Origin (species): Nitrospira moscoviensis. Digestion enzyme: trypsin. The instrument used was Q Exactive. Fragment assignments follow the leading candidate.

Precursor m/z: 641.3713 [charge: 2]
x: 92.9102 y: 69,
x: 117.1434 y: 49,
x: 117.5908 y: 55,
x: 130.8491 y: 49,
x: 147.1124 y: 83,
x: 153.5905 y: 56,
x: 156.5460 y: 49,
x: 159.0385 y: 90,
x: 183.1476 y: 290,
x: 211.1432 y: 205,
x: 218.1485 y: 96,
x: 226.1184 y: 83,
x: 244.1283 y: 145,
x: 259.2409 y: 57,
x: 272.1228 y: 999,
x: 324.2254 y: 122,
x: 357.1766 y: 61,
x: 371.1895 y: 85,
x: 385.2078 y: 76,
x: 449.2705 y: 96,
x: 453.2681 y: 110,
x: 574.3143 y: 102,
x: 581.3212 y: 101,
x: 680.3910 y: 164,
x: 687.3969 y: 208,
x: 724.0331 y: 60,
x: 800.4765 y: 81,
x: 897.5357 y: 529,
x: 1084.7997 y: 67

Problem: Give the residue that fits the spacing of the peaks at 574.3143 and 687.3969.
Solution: For a gap of 113.0826, the match is leucine or isoleucine (L/I), with residue mass 113.0841.

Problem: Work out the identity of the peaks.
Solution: y1 +K = 147.1124 | y2 +A = 218.1485 | y5 +EQV = 574.3143 | y6 +L = 687.3969 | y7 +I = 800.4765 | y8 +P = 897.5357 | y8++ = 449.2705 | b1 +[Carbamyl]-D = 159.0385 | b2 +L = 272.1228 | b3 +L = 385.2078 | a2 = 244.1283 | int. LP-CO = 183.1476 | int. LP = 211.1432 | int. LLP = 324.2254 | int. EQV = 357.1766 | int. LEQ = 371.1895 | int. PILE = 453.2681 | int. PILEQ = 581.3212 | int. PILEQV = 680.3910

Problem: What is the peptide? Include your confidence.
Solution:
1. [Carbamyl]-DLLPILEQVAK (high)

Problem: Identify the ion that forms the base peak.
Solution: The peak at m/z 272.1228 is b2: the first 2 residues (DL), charge 1+.

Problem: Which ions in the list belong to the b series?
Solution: b1, b2 and b3.